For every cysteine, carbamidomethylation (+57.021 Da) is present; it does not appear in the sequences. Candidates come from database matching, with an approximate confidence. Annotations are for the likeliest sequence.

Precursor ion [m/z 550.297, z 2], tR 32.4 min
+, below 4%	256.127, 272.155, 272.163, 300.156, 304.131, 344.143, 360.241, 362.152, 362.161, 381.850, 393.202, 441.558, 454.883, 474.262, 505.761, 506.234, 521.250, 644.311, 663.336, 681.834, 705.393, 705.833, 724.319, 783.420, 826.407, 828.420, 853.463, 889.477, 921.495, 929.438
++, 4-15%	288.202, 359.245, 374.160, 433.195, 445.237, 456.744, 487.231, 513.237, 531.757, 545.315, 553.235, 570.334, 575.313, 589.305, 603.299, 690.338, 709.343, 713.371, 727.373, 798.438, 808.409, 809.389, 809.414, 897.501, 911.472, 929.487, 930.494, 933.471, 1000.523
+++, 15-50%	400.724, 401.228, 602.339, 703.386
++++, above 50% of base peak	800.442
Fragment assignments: 288.202 (y2 +LR) | 359.245 (y3 +A) | 545.315 (y4 +W) | 602.339 (y5 +G) | 703.386 (y6 +T) | 800.442 (y7 +P) | 400.724 (y7^2+) | 929.487 (y8 +E) | 1000.523 (y9 +A) | 300.156 (b3 +VAE) | 783.420 (y7-NH3) | 911.472 (y8-H2O) | 272.163 (a3) | 256.127 (PTG internal) | 930.494 (y8 iso1)
Peptide call: VAEPTGWALR, 0.99
Elemental formula: C50H78N14O14; Theoretical neutral mass: 1098.5822 Da; Cleavages seen: 8 of 9; Protein match: DUF2125 domain-containing protein (CCNA_02304, A0A0H3CBR5); Residues: 87-96; Organism: Caulobacter vibrioides
Another precursor seems to contribute: SHHALGANSFIEDKDTGELR, charge 4, m/z 550.02; its peaks: 433.195 (b4) | 575.313 (y5) | 603.299 (b6) | 690.338 (y6)

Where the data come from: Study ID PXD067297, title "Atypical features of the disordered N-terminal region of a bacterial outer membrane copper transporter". The sample was sourced from Caulobacter vibrioides NA1000. The sample: strain: NA1000; medium: PYE. The digestion used trypsin. Instrument: timsTOF Pro.